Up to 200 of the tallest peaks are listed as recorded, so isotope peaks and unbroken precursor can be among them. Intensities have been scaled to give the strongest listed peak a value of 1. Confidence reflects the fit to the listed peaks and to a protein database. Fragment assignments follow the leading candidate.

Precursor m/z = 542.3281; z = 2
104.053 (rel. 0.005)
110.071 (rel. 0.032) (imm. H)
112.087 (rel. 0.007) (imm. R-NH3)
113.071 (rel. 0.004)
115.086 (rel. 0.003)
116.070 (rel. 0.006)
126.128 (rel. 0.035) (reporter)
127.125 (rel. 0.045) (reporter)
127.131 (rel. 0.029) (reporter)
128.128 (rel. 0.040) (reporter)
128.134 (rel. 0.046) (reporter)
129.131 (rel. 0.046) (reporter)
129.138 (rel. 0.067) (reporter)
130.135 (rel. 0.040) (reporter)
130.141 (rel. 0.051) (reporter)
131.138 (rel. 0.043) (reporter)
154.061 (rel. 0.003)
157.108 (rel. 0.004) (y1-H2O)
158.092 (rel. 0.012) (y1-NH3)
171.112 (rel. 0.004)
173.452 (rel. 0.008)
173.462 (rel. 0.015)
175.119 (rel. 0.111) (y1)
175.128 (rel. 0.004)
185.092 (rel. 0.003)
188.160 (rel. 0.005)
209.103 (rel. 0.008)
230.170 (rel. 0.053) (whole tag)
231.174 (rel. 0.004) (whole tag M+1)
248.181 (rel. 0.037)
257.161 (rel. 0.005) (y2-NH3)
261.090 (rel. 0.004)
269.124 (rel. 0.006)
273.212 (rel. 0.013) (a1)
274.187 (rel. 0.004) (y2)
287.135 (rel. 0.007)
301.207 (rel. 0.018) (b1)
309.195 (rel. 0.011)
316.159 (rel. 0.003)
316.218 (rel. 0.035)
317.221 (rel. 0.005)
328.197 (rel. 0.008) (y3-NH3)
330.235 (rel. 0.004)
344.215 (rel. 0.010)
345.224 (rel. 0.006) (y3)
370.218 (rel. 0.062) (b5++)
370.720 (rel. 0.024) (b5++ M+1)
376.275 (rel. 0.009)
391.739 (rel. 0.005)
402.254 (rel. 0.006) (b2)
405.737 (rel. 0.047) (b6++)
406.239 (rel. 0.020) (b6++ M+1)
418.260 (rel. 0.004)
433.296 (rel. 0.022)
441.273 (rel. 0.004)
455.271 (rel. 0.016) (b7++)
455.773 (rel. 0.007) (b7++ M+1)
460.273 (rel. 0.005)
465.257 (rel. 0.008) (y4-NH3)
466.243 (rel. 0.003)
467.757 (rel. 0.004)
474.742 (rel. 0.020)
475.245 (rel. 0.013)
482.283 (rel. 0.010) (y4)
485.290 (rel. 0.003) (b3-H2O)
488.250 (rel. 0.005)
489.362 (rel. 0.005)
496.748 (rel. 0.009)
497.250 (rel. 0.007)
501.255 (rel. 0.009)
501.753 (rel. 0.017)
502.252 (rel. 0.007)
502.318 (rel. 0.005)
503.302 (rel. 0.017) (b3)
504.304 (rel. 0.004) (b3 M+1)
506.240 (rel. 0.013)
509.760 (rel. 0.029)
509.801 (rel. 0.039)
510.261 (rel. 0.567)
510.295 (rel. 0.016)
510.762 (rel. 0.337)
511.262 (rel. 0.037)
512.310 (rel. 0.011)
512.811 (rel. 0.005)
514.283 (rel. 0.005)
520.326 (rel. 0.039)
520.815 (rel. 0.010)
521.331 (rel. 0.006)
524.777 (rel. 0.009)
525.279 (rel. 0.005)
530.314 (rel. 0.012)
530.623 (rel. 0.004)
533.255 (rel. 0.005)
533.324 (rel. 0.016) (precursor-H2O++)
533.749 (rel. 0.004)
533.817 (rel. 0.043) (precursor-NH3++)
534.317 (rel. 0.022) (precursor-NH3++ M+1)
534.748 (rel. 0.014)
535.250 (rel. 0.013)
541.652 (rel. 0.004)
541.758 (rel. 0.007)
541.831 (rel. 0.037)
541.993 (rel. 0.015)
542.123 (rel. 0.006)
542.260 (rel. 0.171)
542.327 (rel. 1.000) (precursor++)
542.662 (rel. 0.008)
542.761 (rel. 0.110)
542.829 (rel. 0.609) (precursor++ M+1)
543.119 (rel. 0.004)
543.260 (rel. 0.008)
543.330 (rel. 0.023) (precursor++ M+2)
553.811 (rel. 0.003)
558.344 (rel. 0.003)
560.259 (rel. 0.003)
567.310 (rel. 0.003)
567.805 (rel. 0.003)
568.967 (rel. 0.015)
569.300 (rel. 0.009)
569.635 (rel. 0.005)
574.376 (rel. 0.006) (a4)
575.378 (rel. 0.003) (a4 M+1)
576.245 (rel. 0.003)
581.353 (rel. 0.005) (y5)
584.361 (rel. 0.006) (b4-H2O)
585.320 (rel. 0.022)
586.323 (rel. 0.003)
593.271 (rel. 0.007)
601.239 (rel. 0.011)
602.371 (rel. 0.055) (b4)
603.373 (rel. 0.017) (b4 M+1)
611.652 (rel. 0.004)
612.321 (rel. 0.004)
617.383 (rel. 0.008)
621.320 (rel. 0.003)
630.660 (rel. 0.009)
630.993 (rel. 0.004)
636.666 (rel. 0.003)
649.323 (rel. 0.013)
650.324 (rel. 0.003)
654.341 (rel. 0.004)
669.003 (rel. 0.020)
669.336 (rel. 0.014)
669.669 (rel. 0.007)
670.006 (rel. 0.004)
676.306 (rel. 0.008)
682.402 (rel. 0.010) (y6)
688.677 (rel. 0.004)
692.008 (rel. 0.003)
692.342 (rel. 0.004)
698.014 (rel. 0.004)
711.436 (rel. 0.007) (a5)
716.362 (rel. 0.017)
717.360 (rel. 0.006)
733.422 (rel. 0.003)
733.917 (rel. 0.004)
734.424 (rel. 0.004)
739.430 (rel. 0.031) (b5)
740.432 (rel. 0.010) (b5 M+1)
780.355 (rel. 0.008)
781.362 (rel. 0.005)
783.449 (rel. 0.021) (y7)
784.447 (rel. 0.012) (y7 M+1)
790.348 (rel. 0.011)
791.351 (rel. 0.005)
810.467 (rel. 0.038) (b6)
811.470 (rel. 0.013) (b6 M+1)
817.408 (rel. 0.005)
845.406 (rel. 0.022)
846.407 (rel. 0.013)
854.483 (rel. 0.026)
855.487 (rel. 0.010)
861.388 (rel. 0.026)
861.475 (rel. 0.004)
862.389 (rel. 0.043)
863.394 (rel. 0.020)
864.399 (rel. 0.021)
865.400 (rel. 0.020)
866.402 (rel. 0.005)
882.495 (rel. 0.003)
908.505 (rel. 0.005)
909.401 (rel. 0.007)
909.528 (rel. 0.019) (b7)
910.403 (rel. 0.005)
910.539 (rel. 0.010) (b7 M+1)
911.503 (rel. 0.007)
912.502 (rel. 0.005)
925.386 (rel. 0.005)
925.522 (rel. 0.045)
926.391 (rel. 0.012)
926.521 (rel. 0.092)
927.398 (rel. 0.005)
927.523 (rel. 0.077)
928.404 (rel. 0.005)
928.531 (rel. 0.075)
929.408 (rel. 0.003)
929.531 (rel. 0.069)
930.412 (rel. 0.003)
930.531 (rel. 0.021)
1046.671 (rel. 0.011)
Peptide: [TMT6plex]-ATTVHAVR
Match probability: 99%
Modifications: a TMT 6/10/11-plex tag on the N-terminus
Calculated mass: 1082.6399 Da
Mass error: +1.6 ppm
Order not shown by the fragments: none

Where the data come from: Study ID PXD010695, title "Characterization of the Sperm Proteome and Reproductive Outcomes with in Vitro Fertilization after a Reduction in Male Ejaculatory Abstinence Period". Source species: Homo sapiens. Experimental condition: material: sperm from semen; clinical group: normal. The digesting enzyme was trypsin. Instrument and fragmentation method: Orbitrap Fusion, HCD.